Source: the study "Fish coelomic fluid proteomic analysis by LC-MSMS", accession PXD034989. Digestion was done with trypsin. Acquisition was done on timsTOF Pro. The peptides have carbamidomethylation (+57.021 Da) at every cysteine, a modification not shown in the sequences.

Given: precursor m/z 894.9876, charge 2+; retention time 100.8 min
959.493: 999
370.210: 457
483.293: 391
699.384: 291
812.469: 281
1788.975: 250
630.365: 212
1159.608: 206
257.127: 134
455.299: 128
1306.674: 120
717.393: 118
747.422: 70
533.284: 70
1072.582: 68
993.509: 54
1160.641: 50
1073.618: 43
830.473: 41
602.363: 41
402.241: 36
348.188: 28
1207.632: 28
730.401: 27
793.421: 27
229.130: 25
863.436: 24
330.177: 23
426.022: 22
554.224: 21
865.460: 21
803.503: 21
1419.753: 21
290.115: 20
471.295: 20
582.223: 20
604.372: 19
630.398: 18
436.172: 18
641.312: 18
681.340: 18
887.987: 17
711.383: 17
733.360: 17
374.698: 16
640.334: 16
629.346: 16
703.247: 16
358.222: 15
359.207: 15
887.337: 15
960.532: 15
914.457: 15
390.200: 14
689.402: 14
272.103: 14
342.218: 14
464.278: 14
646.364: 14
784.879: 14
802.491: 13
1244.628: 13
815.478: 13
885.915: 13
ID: KPGSIFSIRGKGEGNNK
Confidence: high
Not ruled out: none close
Chemical formula: C77H129N25O24; Precursor error: -2.0 ppm; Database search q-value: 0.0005; Precursor neutral mass: 1787.961 Da; Stretches of unproven order: K1-S4, R9-K17
Interpreted peaks: internal SIF-H2O (330.18); internal SIF (348.19); b4 (370.21); a5 (455.30); b5 (483.29); a6 (602.36); b6 (630.37); b7-H2O (699.38); b7 (717.39); b8-H2O (812.47); b8 (830.47); y9 (959.49); y10 (1072.58); y11 (1159.61); y12 (1306.67); y13 (1419.75); prec (1788.98)
Probable second peptide in the scan: MASYETIEAIWAEFK (2+), giving b3 (290.12); b5 (582.22); y6 (793.42); y10 (1207.63)